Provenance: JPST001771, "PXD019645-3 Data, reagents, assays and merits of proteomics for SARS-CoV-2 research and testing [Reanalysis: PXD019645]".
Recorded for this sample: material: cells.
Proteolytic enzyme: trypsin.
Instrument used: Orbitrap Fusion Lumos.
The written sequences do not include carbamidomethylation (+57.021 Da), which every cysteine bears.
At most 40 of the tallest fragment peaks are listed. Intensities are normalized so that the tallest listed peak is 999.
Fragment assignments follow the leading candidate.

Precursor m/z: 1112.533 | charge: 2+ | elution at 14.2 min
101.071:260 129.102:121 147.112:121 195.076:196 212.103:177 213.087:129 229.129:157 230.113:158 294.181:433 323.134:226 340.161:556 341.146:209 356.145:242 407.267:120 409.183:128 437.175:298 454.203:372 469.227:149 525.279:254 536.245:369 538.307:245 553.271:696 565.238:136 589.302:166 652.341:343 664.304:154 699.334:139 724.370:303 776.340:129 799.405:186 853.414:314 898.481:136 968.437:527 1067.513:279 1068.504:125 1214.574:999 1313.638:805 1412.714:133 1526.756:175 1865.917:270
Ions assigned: y1 +K = 147.112 | y2 +F = 294.181 | y3 +I = 407.267 | y4 +M = 538.307 | y6 +GE = 724.370 | y7 +E = 853.414 | y8 +D = 968.437 | y9 +V = 1067.513 | y10 +F = 1214.574 | y11 +V = 1313.638 | y12 +V = 1412.714 | y13 +N = 1526.756 | y17 = 1865.917 | y1-18 = 129.102 | b2-18 = 213.087 | b3-18 = 341.146 | int PGG = 212.103 | int TQ = 230.113 | int QPGG = 340.161 | int PGGQN = 454.203 | int PGGQNV = 553.271 | imm. Q = 101.071
Proposed peptides:
1. ETQPGGQNVVFVDEGEMIFK (99%)
Monoisotopic mass: 2223.0518 Da
Matched intensity: 68%
Backbone bonds with an ion: 13 of 19
Measured neutral mass: 2223.051 Da
Residues the ladder does not order: E1-Q3, P4-Q7, G15-E16